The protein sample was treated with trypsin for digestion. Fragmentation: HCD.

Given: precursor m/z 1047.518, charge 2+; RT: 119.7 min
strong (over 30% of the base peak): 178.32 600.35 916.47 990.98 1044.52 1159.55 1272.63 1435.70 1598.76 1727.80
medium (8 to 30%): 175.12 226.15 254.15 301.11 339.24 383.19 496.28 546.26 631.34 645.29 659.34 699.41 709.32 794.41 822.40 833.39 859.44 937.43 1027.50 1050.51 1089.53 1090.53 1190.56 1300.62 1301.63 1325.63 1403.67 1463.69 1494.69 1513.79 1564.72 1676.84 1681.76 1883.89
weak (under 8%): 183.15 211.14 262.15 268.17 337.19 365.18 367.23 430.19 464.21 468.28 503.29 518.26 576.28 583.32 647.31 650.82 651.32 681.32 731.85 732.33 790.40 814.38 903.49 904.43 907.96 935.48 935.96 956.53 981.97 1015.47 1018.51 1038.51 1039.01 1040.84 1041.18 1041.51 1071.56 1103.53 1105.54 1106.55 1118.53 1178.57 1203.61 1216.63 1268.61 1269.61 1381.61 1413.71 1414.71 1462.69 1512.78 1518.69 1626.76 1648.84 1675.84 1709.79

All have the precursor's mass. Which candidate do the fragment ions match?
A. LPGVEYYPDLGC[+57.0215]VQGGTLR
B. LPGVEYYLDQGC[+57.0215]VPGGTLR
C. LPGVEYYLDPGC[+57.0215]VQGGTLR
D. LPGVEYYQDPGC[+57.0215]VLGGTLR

B fits best.

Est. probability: 99%
Ion assignments:
175.12 → y1
183.15 → a2
211.14 → b2
254.15 → PGV internal
268.17 → b3
301.11 → DQG internal
339.24 → a4
367.23 → b4
383.19 → PGVE internal
468.28 → a5
496.28 → b5
503.29 → y5
546.26 → PGVEY internal
583.32 → y6-NH3
600.35 → y6
631.34 → a6
659.34 → b6
699.41 → y7
709.32 → PGVEYY internal
794.41 → a7
822.40 → b7
859.44 → y8
916.47 → y9
935.48 → b8
981.97 → y18-H2O++
990.98 → y18++
1027.50 → y10-NH3
1038.51 → precursor-H2O++
1039.01 → precursor-NH3++
1044.52 → y10
1050.51 → b9
1159.55 → y11
1178.57 → b10
1272.63 → y12
1435.70 → y13
1494.69 → b13
1598.76 → y14
1709.79 → y15-H2O
1727.80 → y15
1883.89 → y17